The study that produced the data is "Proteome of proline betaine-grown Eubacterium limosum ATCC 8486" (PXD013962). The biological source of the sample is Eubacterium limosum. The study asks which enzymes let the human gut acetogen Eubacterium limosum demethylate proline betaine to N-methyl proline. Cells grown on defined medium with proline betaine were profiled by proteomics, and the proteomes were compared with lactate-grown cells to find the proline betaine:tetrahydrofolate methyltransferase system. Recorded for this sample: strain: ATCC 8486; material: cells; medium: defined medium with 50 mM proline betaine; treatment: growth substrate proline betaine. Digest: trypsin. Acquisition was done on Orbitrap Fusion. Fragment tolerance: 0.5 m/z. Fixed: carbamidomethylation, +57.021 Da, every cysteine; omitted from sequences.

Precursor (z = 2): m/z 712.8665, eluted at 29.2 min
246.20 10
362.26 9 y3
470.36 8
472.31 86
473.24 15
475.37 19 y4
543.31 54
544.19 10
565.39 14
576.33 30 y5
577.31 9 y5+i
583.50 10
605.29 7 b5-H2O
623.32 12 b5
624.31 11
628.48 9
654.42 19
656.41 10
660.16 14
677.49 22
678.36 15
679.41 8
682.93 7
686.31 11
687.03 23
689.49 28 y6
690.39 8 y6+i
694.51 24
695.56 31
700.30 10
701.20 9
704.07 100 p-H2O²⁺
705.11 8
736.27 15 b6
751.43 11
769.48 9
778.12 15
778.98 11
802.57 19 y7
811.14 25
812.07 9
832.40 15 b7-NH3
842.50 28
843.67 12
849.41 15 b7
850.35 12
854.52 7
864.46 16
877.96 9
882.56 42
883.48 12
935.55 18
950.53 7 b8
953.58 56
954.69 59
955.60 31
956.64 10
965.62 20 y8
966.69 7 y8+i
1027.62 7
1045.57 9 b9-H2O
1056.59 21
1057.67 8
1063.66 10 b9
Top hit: DNTEYILTLQSK (0.99)
Theoretical neutral mass: 1423.7195 Da | Mass error: -0.7 ppm | Cleavages seen: 6 of 11 | Precursor neutral mass: 1423.718 Da